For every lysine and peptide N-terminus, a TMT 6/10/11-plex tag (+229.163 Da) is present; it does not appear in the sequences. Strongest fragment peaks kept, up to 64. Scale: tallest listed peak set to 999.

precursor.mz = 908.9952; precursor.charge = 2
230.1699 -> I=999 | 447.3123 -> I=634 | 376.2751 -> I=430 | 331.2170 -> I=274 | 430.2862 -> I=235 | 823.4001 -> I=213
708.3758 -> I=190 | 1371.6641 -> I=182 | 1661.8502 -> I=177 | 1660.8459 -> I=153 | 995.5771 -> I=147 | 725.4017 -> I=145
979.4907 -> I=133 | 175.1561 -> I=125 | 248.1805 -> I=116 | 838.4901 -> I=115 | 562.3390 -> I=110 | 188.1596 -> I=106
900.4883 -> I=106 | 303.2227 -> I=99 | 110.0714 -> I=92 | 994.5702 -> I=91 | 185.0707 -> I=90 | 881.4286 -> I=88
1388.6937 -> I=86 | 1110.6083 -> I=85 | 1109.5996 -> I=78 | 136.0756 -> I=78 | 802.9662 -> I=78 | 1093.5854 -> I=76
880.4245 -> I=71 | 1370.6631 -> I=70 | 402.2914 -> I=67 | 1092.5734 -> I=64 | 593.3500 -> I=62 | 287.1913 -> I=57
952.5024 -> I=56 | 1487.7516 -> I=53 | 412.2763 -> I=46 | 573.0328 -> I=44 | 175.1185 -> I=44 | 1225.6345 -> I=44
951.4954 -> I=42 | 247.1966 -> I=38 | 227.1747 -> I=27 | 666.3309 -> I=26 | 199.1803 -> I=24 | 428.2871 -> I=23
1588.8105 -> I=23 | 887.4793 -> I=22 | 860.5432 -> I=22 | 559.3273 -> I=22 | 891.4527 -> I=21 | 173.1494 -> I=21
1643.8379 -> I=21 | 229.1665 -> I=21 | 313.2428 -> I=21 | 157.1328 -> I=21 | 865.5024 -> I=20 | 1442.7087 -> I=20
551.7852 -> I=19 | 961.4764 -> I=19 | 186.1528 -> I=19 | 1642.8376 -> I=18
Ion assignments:
| m/z | ion |
|---|---|
| 376.2751 | y1 +K |
| 447.3123 | y2 +A |
| 562.3390 | y3 +D |
| 725.4017 | y4 +Y |
| 838.4901 | y5 +I |
| 994.5702 | y7 +GV |
| 1109.5996 | y8 +D |
| 331.2170 | b1 +T |
| 430.2862 | b2 +V |
| 593.3500 | b3 +Y |
| 708.3758 | b4 +D |
| 823.4001 | b5 +D |
| 880.4245 | b6 +G |
| 979.4907 | b7 +V |
| 1092.5734 | b8 +I |
| 1370.6631 | b10 +YD |
| 412.2763 | b2-H2O |
| 961.4764 | b7-H2O |
| 303.2227 | a1 |
| 402.2914 | a2 |
| 951.4954 | a7 |
| 136.0756 | immonium Y |
| 230.1699 | tag ion |
| 1093.5854 | b8 iso1 |
| 1110.6083 | y8 iso1 |
Proposed peptide: TVYDDGVIYDAK
Certainty: 99%
Modifications: only the fixed ones | Formula: C77[13C]8H131N15[15N]2O26 | Calculated monoisotopic mass: 1815.9660 Da | Share of listed intensity explained: 66% | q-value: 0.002 | Organism: Plasmodium falciparum | Observed mass: 1815.976 Da | Order taken from the database: none

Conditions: Species sampled: Plasmodium falciparum. Sample details: material: schizont-infected erythrocytes; genotype: PfAIP-2xFKBP-GFP with mCherry-FRB-BirA* ligase; extract: streptavidin enrichment of biotinylated proteins; method: TMT labelling, nanoLC-MS/MS Q Exactive Plus, positive DDA; mixed samples: rapalog-treated and untreated. Digested with trypsin.